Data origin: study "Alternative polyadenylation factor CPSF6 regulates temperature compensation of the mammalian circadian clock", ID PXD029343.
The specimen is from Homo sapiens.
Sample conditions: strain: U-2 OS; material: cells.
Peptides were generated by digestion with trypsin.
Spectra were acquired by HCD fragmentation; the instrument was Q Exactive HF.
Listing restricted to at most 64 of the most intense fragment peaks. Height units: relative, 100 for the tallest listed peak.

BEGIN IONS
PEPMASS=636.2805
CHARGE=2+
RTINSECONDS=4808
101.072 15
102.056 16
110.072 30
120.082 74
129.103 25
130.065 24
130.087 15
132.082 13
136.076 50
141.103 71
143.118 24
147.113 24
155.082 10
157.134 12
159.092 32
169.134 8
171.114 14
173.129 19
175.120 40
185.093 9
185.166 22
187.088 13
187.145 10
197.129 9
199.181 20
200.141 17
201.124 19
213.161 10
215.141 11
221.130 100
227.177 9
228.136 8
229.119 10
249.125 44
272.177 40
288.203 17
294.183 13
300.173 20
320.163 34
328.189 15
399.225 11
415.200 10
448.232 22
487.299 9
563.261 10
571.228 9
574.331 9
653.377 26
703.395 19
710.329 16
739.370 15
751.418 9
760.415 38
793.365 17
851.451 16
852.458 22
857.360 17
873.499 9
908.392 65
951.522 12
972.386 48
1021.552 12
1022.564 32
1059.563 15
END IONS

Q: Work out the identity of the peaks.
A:
  175.120 y1 +R
  448.232 y3 +SW
  563.261 y4 +D
  710.329 y5 +F
  857.360 y6 +M[Oxidation]
  972.386 y7 +D
  300.173 b2 +LW
  415.200 b3 +D
  793.365 y6-64
  908.392 y7-64
  571.228 y8-17^2+
  272.177 a2
  120.082 imm F
  159.092 imm W

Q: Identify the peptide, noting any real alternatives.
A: LWDM[Oxidation]FDSWR
Estimated probability: 99%

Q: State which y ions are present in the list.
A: y1, y3, y4, y5, y6 and y7.